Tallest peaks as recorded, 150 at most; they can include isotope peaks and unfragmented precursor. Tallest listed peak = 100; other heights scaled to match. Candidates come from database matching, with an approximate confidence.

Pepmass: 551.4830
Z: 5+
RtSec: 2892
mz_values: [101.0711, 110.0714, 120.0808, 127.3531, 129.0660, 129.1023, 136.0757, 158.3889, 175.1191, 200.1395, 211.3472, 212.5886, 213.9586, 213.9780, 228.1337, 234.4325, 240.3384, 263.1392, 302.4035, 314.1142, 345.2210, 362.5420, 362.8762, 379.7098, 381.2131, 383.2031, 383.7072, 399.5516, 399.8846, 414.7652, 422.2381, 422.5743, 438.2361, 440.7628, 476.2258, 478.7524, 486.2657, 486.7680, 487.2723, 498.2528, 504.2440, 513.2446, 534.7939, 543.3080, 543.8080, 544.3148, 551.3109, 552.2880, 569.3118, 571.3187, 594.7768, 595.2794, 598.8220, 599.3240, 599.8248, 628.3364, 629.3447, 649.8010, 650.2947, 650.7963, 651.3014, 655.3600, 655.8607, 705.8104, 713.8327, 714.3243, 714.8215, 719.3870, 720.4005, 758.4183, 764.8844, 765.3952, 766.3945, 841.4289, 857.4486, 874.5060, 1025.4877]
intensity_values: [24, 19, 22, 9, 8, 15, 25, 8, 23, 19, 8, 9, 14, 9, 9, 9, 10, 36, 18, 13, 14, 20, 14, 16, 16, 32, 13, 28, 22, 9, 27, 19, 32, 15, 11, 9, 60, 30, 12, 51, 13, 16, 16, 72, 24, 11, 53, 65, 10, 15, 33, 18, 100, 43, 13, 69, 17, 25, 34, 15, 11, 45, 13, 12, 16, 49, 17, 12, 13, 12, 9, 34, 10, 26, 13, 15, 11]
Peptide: IRKPK[Carbamidomethyl]MC[Carbamidomethyl]PQLQQYEMHGPEGLR, probability 35%; IRK[Carbamidomethyl]PKMC[Carbamidomethyl]PQLQQYEMHGPEGLR, probability 35%
Too few site-determining ions to place the modification firmly.
Measured neutral mass: 2752.379 Da
Labelled peaks (best match): 101.0711 is Imm-Q, 110.0714 is Imm-H, 136.0757 is Imm-Y, 175.1191 is y1+, 345.2210 is y3+, 383.2031 is y7++, 383.7072 is y7++ isotope, 399.5516 is b9+++, 399.8846 is b9+++ isotope, 486.2657 is b7++, 486.7680 is b7++ isotope, 487.2723 is b7++ 2nd isotope, 504.2440 is y9-H2O++, 513.2446 is y9++, 534.7939 is b8++, 571.3187 is y5+, 594.7768 is y10++, 595.2794 is y10++ isotope, 598.8220 is b9++, 599.3240 is b9++ isotope, 599.8248 is b9++ 2nd isotope, 628.3364 is y6+, 629.3447 is y6+ isotope, 649.8010 is y11-H2O++, 650.2947 is y11-NH3++, 650.7963 is y11-NH3++ isotope, 651.3014 is y11-NH3++ 2nd isotope, 655.3600 is b10++, 655.8607 is b10++ isotope, 713.8327 is y12-H2O++, 714.3243 is y12-NH3++, 714.8215 is y12-NH3++ isotope, 719.3870 is b11++, 765.3952 is y7+, 766.3945 is y7+ isotope, 1025.4877 is y9+

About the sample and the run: The sample is from Homo sapiens. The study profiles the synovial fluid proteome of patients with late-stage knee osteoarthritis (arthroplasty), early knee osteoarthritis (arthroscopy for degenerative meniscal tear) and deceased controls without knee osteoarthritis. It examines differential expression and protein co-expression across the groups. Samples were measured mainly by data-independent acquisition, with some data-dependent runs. Conditions of this sample: material: synovial fluid; clinical group: knee osteoarthritis. Protein digestion was performed with trypsin. Acquired on Q Exactive HF-X with HCD.